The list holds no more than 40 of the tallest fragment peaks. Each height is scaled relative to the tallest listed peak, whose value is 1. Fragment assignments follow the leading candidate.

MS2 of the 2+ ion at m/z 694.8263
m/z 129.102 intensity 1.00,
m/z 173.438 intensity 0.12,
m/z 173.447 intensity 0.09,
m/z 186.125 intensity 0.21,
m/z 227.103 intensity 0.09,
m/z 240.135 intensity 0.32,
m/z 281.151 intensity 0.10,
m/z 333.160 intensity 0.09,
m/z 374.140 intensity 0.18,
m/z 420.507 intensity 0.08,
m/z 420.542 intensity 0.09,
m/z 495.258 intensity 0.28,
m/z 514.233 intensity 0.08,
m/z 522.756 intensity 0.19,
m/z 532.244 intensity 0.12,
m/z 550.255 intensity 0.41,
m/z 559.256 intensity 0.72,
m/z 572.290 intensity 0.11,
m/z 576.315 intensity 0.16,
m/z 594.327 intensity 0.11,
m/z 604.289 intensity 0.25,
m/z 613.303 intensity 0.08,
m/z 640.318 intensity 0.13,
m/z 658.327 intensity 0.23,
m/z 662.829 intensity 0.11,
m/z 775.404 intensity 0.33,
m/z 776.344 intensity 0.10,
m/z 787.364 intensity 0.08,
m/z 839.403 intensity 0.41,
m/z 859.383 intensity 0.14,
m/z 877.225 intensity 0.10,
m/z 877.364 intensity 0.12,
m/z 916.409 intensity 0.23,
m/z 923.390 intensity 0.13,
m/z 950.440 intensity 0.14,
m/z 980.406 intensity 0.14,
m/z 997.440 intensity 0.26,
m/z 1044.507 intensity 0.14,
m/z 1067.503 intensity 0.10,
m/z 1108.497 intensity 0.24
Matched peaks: 281.151 -> y2, 613.303 -> y5, 839.403 -> y7, 550.255 -> b4, 776.344 -> b6, 923.390 -> b7, 980.406 -> b8, 1108.497 -> b9, 604.289 -> b10^2+, 775.404 -> y7-64, 950.440 -> y8-18, 1067.503 -> y9-64, 240.135 -> b2-18, 532.244 -> b4-18, 859.383 -> b7-64, 916.409 -> b8-64, 1044.507 -> b9-64, 662.829 -> p-64^2+, 333.160 -> internal-M[+15.9949]GK, 374.140 -> internal-PEM[+15.9949], 559.256 -> internal-PEM[+15.9949]GK, 658.327 -> internal-PEM[+15.9949]GKV
Call: KEYEPEM[+15.9949]GKVY
Posterior probability: 0.99
Runners-up: none in contention
Mods: oxidation on M7
Calculated monoisotopic mass: 1387.6330 Da
Share of listed intensity explained: 59%
Bond coverage: 6 of 10
Neutral mass: 1387.638 Da
Order not fixed by the main ion series: K1-E4, P5-E6

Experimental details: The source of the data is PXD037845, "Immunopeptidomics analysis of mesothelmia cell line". Sample species: Homo sapiens. No protease step here; the peptides were measured undigested. Measurements were performed with Orbitrap Fusion as the instrument.